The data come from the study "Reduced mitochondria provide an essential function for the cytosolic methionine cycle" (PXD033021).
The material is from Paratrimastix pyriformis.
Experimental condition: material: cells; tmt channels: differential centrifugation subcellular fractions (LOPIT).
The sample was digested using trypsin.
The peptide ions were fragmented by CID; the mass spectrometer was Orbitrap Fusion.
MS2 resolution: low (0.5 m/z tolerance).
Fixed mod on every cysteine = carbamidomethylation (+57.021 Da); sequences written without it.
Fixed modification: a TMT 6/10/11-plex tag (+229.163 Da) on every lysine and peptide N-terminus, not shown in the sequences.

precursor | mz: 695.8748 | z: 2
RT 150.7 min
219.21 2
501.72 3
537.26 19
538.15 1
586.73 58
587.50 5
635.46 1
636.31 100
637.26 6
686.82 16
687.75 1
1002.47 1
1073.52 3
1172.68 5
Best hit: ADWASLEAVVT, probability 0.90
Theoretical neutral mass: 1389.7343 Da | Mass error: +0.5 ppm | Source protein: P protein (PAPYR_6543, A0ABQ8UK75) | Position in protein: 46-56 | Species: Paratrimastix pyriformis
Assigned peaks: 219.21 [y2], 686.82 [precursor-H2O++], 1002.47 [b7], 1073.52 [b8], 1172.68 [b9]